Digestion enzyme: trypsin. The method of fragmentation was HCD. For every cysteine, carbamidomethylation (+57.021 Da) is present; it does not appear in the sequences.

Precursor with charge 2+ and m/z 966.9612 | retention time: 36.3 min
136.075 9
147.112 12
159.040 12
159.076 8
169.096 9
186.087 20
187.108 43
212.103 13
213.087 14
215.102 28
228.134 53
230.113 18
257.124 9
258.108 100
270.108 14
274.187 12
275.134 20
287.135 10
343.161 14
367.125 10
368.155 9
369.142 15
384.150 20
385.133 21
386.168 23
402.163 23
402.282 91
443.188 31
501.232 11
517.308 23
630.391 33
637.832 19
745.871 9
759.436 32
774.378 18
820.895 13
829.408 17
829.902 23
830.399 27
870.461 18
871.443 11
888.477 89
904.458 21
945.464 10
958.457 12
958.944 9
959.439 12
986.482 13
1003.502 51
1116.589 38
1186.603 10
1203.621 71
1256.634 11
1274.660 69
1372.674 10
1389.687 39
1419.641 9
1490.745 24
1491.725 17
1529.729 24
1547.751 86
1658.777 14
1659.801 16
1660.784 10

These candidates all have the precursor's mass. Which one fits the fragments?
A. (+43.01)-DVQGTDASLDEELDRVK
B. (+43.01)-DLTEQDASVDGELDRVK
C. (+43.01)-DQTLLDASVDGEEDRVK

The answer is A. Matches (b and y ions) = 20 for A, 6 for B and 6 for C.

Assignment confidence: very strong, 99%
Peak annotations:
147.112  y1
159.040  b1
159.076  int GT
186.087  int QG
228.134  int VQ
230.113  a2
258.108  b2
287.135  int QGT
368.155  b3-H2O
369.142  b3-NH3
386.168  b3
402.163  int QGTD
402.282  y3
443.188  b4
517.308  y4
630.391  y5
637.832  y11++
745.871  y13++
759.436  y6
774.378  y14++
829.408  y15-H2O++
829.902  y15-NH3++
830.399  y15-NH3++ 13C
870.461  y7-H2O
871.443  y7-NH3
888.477  y7
986.482  y8-NH3
1003.502  y8
1116.589  y9
1186.603  y10-NH3
1203.621  y10
1274.660  y11
1389.687  y12
1490.745  y13
1529.729  y14-H2O
1547.751  y14
1658.777  y15-NH3